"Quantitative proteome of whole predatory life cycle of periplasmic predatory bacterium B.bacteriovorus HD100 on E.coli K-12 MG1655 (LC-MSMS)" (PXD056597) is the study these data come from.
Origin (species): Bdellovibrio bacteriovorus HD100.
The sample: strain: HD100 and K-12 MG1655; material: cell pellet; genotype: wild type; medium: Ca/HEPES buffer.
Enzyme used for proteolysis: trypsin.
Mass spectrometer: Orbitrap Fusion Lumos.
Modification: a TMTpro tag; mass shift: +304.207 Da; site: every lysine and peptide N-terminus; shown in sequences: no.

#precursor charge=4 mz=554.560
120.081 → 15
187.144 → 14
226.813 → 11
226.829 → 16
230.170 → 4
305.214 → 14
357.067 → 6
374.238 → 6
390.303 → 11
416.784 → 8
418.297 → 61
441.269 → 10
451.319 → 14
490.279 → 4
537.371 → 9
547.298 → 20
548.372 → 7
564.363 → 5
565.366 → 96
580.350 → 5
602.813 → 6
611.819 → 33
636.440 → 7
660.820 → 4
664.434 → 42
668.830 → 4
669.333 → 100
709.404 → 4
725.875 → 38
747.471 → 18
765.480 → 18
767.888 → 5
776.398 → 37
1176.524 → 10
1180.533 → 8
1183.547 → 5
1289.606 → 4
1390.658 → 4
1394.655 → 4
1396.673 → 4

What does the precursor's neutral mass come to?
From (m/z − 1.00728) × 4 we get 2214.211 Da.

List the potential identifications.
{"LFVTLDENNREEK": 0.99}

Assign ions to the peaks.
120.08 immonium F
305.21 cleaved tag
390.30 a1
418.30 b1
451.32 y1
490.28 y5 2+
537.37 a2
547.30 y6 2+
565.37 b2
602.81 y7-H2O 2+
611.82 y7 2+
636.44 a3
660.82 y8-NH3 2+
664.43 b3
669.33 y8 2+
709.40 y3
725.88 y9 2+
747.47 b4-H2O
765.48 b4
767.89 y10-NH3 2+
776.40 y10 2+

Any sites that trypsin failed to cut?
Cleavage did not occur after R10; the total is 1.

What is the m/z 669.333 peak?
m/z 669.333 is y8 2+: the last 8 residues (DENNREEK), charge 2+.

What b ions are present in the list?
b1, b2, b3 and b4.